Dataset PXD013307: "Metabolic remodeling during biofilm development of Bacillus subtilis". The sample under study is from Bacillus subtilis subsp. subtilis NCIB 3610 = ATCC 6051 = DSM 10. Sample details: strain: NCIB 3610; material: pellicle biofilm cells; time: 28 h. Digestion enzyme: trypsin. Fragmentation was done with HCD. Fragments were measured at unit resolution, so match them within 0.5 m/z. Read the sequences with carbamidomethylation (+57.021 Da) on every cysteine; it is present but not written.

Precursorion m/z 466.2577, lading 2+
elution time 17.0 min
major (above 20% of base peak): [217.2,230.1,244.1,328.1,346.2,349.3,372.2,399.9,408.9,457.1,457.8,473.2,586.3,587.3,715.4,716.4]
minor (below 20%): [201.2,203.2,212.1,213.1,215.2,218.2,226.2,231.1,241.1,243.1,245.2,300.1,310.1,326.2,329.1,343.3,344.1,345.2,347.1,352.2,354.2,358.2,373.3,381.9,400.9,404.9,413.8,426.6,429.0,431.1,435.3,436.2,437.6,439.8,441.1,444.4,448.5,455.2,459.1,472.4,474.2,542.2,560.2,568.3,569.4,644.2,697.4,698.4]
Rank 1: DTEITKPK
Match probability: 0.99
Mods: none
Explained intensity: 70%
Cleavages seen: 6 of 7
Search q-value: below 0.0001
Species: Bacillus subtilis
Neutral mass: 930.501 Da
Residues whose order the peaks leave open: P7-K8
Assigned peaks: 715.4 y6 | 586.3 y5 | 244.1 y2 | 473.2 y4 | 328.1 b3-H2O | 217.2 b2 | 346.2 b3 | 408.9 y7++ | 457.1 p-H2O++ | 372.2 y3 | 587.3 y5 isotope | 716.4 y6 isotope | 399.9 y7-H2O++ | 226.2 y2-H2O | 697.4 y6-H2O | 474.2 y4 isotope | 358.2 y6++ | 459.1 b4 | 455.2 y4-H2O | 568.3 y5-H2O | 560.2 b5 | 354.2 y3-H2O | 373.3 y3 isotope | 441.1 b4-H2O | 542.2 b5-H2O